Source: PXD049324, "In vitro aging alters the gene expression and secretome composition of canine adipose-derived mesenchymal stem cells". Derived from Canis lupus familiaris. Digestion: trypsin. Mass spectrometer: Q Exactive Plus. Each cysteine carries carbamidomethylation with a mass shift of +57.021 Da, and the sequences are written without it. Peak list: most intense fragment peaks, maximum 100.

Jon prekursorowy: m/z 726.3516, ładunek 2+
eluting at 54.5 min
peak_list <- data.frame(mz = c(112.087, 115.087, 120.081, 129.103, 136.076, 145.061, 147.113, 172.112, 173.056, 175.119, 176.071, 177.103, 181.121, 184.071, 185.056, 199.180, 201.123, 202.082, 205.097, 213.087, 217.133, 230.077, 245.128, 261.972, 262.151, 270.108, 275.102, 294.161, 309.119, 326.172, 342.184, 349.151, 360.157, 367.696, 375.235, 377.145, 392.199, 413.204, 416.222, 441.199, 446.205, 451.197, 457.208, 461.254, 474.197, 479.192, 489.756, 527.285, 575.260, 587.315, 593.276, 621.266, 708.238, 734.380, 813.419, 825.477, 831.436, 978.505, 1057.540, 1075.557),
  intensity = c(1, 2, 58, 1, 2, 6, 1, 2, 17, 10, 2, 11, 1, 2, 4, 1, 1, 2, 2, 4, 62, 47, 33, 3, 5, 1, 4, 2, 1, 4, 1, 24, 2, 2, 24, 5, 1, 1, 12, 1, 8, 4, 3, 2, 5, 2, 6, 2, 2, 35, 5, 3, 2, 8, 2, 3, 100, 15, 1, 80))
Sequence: N[Deamidated]GGFPFPFPDISR (99%)
Modifications: deamidation on N1
Elemental formula: C69H94N16O19
Monoisotopic mass: 1450.6881 Da
Ions assigned: y1 (175.119), y2 (262.151), y3 (375.235), y5 (587.315), y6 (734.380), y6^2+ (367.696), y7 (831.436), y7^2+ (416.222), y8 (978.505), y8^2+ (489.756), y9 (1075.557), b2 (173.056), b3 (230.077), b4 (377.145), b5 (474.197), b6 (621.266), y7-H2O (813.419), y9-H2O (1057.540), a2 (145.061), a3 (202.082), a4 (349.151), a5 (446.205), int(GF-CO) (177.103), int(IS) (201.123), int(GF) (205.097), int(PD) (213.087), int(FP-CO) (217.133), int(FP) (245.128), int(PDI) (326.172), int(PFP) (342.184), int(FPD) (360.157), int(FPF) (392.199), int(PDIS) (413.204), int(PFPD) (457.208), immonium R-NH3 (112.087), immonium F (120.081)